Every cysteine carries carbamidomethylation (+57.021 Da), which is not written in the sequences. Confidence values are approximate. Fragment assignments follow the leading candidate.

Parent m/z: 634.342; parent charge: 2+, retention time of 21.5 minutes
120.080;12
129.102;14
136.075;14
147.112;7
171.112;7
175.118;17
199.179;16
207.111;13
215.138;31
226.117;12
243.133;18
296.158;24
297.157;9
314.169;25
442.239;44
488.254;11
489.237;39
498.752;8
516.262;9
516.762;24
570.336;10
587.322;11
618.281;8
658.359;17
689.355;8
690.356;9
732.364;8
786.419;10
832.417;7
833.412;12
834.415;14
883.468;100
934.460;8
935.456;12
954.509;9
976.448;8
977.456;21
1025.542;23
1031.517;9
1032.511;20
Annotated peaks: 175.118 [y1], 488.254 [y4], 587.322 [y5], 658.359 [y6], 786.419 [y7], 883.468 [y8], 442.239 [y8(2+)], 954.509 [y9], 1025.542 [y10], 243.133 [b2], 314.169 [b3], 296.158 [b3-H2O], 215.138 [a2], 171.112 [internal AV], 226.117 [internal PQ]
Candidates, best first:
* EIAAPQAVANQR | very high
PTMs: none
Formula: C53H90N18O18
Calculated monoisotopic mass: 1266.6680 Da
Explained intensity: 53%
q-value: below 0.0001
Source protein: Uncharacterized protein (C50E3.12, Q22935)
Residues: 279-290
Organism: Caenorhabditis elegans
Observed mass: 1266.669 Da

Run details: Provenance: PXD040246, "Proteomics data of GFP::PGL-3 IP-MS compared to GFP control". Biological source: Caenorhabditis elegans. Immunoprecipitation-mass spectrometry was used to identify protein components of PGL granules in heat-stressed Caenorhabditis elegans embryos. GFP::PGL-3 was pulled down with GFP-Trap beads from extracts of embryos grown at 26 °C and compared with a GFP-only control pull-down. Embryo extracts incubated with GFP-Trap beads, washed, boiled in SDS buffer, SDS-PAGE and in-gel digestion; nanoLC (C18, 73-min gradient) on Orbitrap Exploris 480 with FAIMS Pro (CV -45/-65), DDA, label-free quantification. Sample conditions: material: embryos; treatment: heat stress (26 °C); extract: GFP-Trap immunoprecipitation. Proteolysis: trypsin. Acquisition: HCD on Orbitrap Exploris 480.